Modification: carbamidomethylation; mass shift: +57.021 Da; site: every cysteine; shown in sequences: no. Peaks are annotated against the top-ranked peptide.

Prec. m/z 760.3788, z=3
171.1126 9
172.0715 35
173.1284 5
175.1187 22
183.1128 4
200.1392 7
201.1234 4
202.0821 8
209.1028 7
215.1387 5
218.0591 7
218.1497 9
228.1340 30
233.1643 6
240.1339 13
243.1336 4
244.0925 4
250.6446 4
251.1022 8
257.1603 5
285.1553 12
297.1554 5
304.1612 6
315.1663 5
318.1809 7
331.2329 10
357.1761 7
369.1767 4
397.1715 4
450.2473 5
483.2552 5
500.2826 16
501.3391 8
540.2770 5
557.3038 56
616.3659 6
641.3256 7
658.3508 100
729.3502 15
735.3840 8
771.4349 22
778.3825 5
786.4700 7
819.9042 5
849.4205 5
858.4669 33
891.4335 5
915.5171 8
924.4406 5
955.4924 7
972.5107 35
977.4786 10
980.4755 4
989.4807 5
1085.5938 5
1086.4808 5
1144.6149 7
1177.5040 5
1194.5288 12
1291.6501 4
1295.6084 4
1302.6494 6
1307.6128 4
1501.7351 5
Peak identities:
172.0715: b2
173.1284: int SL-CO
175.1187: y1
183.1128: int SL-H2O
200.1392: int NL-CO
201.1234: int SL
202.0821: int NS
209.1028: int HA
215.1387: int LT
218.0591: int GC
228.1340: int NL
243.1336: int LE
244.0925: int EN
250.6446: y4^2
257.1603: a3
285.1553: b3
297.1554: int INS-H2O
304.1612: y2
315.1663: int INS
357.1761: int NLE
397.1715: b4-NH3
450.2473: int IHAQ
483.2552: y4-NH3
500.2826: y4
540.2770: y5-NH3
557.3038: y5
641.3256: b6
658.3508: y6
771.4349: y7
778.3825: b7
819.9042: y15^2
849.4205: b8
858.4669: y8
972.5107: y9
977.4786: b9
989.4807: y18-NH3^2
1085.5938: y10
1177.5040: b11-NH3
1194.5288: b11
1302.6494: y12
1307.6128: b12
1501.7351: y14
Top candidate: GNLENIHAQGCINSLTGPVER
Estimated confidence: 99%
Close rivals: none in contention
Error: +0.9 ppm | Matched intensity: 77% | Protein's organism: Roseburia intestinalis | Precursor neutral mass: 2278.115 Da | Order taken from the database: G1-N2, E4-I6, G10-C11, P18-V19

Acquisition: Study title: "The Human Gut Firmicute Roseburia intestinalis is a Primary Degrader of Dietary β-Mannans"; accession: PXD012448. The sample was prepared from Roseburia intestinalis L1-82. The sample: strain: L1-82; genome: PRJNA30005; medium: YCFA with 0.5% glucose; time: mid-exponential phase. Digestion protease: trypsin. Measured on Q Exactive (HCD).